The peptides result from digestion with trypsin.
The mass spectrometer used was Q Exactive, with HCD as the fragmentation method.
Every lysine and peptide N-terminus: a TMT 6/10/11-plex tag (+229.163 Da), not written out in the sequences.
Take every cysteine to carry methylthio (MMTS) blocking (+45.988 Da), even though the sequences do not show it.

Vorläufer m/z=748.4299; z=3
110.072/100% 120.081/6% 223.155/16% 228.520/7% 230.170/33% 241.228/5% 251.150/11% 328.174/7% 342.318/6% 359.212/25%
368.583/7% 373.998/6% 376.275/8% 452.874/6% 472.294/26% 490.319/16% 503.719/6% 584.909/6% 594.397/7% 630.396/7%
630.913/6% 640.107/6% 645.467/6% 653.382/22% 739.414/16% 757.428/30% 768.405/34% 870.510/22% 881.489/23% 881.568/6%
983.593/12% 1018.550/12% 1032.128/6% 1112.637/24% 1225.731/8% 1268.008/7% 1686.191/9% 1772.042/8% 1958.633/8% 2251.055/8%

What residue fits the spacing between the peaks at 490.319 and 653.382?
It works out to 163.063, which fits tyrosine (Y) (residue mass 163.063).

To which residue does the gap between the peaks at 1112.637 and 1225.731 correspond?
The difference is 113.094, which corresponds to leucine or isoleucine (L/I), residue mass 113.084.

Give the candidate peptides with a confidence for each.
ELPSTLLELHLDYNK
Match probability: 99%

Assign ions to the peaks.
ion	m/z
y1+	376.275
y2+	490.319
y3+	653.382
y4+	768.405
y5+	881.489
y6+	1018.550
b1+	359.212
b2+	472.294
b5+	757.428
b6+	870.510
b7+	983.593
b8+	1112.637
b9+	1225.731
b5-H2O+	739.414
internal LH-CO	223.155
internal LH	251.150
immonium H	110.072
tag ion	230.170